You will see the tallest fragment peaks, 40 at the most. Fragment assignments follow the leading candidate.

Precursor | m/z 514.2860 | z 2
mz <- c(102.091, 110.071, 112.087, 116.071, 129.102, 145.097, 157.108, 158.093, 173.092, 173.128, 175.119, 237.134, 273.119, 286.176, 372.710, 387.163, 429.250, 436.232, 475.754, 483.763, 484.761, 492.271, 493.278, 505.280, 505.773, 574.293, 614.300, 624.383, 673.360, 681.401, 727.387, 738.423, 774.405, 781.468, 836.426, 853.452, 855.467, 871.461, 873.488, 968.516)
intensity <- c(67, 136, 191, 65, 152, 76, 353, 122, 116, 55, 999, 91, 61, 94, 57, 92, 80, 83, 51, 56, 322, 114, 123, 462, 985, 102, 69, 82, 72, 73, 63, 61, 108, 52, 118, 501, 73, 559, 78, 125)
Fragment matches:
112.087 → imm. R-NH3
157.108 → y1-H2O+
158.093 → y1-NH3+
175.119 → y1+
237.134 → b2-NH3+
273.119 → y2-NH3+
387.163 → y4-NH3+
436.232 → y9++
505.280 → precursor-H2O++
505.773 → precursor-NH3++
574.293 → y6+
624.383 → b6+
673.360 → y7+
681.401 → b7+
738.423 → b8+
774.405 → y8+
836.426 → b9-NH3+
853.452 → b9+
871.461 → y9+
Proposed sequence: RPTVGIGGDR
P(correct): 0.99
Monoisotopic mass: 1026.5570 Da; Precursor error: +0.4 ppm; Intensity explained: 72%; Bond coverage: 8 of 9; From protein: EF-hand domain-containing protein 1 (EFHC1, Q5JVL4); Residues: 42-51; Species: Homo sapiens; Measured neutral mass: 1026.557 Da; Order not fixed by the main ion series: G5-I6

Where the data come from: This one is from Homo sapiens. The sample: material: ejaculated spermatozoa. enzyme=trypsin. The fragmentation method was HCD.